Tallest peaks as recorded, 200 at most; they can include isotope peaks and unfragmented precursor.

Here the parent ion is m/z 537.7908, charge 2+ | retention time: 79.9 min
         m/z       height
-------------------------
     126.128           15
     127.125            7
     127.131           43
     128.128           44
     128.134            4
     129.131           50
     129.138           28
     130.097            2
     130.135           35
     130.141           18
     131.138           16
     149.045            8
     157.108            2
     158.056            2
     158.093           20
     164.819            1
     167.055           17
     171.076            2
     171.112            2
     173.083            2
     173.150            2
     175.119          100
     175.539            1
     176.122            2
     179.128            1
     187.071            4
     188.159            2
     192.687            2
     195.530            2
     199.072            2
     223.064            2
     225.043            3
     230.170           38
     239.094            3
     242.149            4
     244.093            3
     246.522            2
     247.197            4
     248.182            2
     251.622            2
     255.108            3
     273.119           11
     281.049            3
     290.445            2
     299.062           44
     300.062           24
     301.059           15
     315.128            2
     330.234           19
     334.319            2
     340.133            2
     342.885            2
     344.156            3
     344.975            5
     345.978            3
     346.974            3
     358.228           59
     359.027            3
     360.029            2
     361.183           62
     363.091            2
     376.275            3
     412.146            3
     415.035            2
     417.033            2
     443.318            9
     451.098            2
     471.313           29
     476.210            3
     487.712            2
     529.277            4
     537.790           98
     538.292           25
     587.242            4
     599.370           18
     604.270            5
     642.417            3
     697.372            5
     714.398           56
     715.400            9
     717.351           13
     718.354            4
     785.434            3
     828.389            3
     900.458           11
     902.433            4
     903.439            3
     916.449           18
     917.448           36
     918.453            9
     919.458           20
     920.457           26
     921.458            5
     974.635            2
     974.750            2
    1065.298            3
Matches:
1. [TMT6plex]-QIQDADR, probability 0.95
2. [TMT6plex]-QLQDADR, probability 0.05
These differ only by I and L, which have the same mass.
PTMs: a TMT 6/10/11-plex tag on the N-terminus; Elemental formula: C41[13C]4H76N13[15N]O16; Monoisotopic mass: 1073.5668 Da; Backbone bonds with an ion: 6 of 6; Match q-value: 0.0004; Measured neutral mass: 1073.567 Da; Order taken from the database: none
Fragment matches under the best match: 126.13 = tag reporter; 127.13 = tag reporter; 127.13 = tag reporter; 128.13 = tag reporter; 128.13 = tag reporter; 129.13 = tag reporter; 129.14 = tag reporter; 130.14 = tag reporter; 130.14 = tag reporter; 131.14 = tag reporter; 157.11 = y1-H2O+; 158.09 = y1-NH3+; 175.12 = y1+; 176.12 = y1+ M+1; 187.07 = int(DA); 230.17 = cleaved tag; 242.15 = int(IQ); 244.09 = int(QD); 273.12 = y2-NH3+; 315.13 = int(QDA); 330.23 = a1+; 344.16 = y3-NH3+; 358.23 = b1+; 361.18 = y3+; 443.32 = a2+; 471.31 = b2+; 476.21 = y4+; 529.28 = precursor-NH3++; 537.79 = precursor++; 538.29 = precursor++ M+1; 587.24 = y5-NH3+; 599.37 = b3+; 604.27 = y5+; 697.37 = b4-NH3+; 714.40 = b4+; 715.40 = b4+ M+1; 717.35 = y6+; 718.35 = y6+ M+1; 785.43 = b5+; 900.46 = b6+

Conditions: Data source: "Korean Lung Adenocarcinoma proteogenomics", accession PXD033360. The sample material stems from Homo sapiens. Sample details: material: lung tissue; clinical group: never-smoker lung adenocarcinoma without EGFR or ALK alteration; extract: tryptic peptides, high-pH reversed-phase fraction, global proteome; fraction: 14. Digested with trypsin. Data were collected with HCD fragmentation on Q Exactive.